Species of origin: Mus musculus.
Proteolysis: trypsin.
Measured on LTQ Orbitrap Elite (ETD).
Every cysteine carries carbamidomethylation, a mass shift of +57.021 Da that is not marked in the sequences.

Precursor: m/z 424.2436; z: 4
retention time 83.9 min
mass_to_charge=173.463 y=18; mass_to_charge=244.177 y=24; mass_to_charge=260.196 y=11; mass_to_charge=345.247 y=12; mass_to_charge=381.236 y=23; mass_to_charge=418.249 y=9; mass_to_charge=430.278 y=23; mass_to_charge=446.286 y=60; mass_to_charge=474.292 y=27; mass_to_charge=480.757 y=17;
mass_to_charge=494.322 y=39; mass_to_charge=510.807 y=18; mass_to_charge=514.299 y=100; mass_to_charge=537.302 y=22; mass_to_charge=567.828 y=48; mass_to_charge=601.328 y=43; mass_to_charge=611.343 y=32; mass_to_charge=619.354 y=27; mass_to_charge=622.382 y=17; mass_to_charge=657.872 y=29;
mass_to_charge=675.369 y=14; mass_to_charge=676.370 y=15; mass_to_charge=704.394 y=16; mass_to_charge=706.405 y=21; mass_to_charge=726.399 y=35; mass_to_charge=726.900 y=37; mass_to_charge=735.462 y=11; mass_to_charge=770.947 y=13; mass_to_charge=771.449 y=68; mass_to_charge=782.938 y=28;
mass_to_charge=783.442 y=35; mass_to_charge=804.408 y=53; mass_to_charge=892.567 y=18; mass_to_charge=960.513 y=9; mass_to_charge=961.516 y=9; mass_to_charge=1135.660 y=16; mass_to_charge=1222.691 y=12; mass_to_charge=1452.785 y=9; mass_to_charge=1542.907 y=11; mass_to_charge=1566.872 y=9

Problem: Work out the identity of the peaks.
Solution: 260.196 y2+ +LK | 244.177 z2+ +LK | 381.236 z3+ +H | 494.322 z4+ +L | 622.382 z5+ +Q | 735.462 z6+ +L | 446.286 z7++ +R | 510.807 z8++ +E | 567.828 z9++ +N | 611.343 z10++ +S | 345.247 c3+ +LLT | 474.292 c4+ +E | 675.369 c6+ +SN | 804.408 c7+ +E | 960.513 c8+ +R | 480.757 c8++ | 537.302 c9++ +L | 601.328 c10++ +Q | 657.872 c11++ +L | 726.399 c12++ +H | 782.938 c13++ +L | 892.567 z7+H+ | 1135.660 z9+H+ | 1222.691 z10+H+ | 1452.785 z12+H+ | 726.900 c12++ M+1 | 783.442 c13++ M+1 | 961.516 c8+ M+1

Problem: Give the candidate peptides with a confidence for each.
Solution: {"LLTESNERLQLHLK": 0.99}

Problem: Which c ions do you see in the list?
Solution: c3, c4, c6, c7, c8, c9, c10, c11, c12 and c13.

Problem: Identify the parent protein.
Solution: Liprin-alpha-2 (Ppfia2, Q8BSS9), residues 472 to 485.

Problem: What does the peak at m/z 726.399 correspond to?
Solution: For m/z 726.399, the assignment is c12++: the first 12 residues (LLTESNERLQLH), charge 2+.

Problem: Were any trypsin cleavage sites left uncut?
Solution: The sequence shows 1: after R8.